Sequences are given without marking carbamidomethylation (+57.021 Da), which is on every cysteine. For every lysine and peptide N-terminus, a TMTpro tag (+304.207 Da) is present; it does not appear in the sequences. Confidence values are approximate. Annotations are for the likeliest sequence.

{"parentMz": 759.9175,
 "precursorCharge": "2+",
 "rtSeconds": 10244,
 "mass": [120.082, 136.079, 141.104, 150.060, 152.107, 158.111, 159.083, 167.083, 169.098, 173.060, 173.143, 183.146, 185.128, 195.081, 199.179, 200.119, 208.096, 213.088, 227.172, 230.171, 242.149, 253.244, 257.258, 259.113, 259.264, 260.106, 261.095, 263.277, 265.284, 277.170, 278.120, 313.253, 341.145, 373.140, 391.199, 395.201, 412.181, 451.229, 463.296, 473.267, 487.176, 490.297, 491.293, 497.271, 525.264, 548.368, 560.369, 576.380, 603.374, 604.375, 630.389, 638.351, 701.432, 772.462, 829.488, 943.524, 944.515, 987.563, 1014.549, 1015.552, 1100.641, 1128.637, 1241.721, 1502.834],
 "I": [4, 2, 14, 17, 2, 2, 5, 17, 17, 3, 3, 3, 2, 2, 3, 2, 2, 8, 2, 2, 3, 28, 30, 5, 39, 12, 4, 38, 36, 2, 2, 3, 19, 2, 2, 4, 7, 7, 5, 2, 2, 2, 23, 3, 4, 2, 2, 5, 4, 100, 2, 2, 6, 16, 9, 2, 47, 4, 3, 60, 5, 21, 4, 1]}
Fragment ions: {"150.06": "y1", "169.10": "internal PA", "185.13": "internal AL", "242.15": "internal LQ", "260.11": "y2-H2O", "278.12": "y2", "341.15": "internal PAGD", "391.20": "y3", "412.18": "internal PAGDA", "463.30": "a1", "491.29": "b1", "525.26": "internal PAGDAL", "576.38": "a2", "604.38": "b2", "701.43": "b3", "772.46": "b4", "829.49": "b5", "944.52": "b6", "987.56": "a7", "1015.55": "b7", "1100.64": "a8", "1128.64": "b8", "1241.72": "b9"}
Possible identities:
1. WLPAGDALLQM: confident
Modifications: only the fixed ones | Calculated monoisotopic mass: 1517.8237 Da | Precursor error: -2.1 ppm | Cleavages seen: 10 of 10 | Precursor neutral mass: 1517.820 Da

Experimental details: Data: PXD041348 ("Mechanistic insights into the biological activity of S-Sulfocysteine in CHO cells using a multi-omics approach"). Source organism: Cricetulus griseus. Experimental condition: run type: fraction series; strain: CHO-K1 GS; material: cells; extract: tryptic peptides, high pH reversed-phase fraction; fraction: fraction 3. The digesting enzyme was trypsin. The mass spectrometer used for acquisition was timsTOF Pro.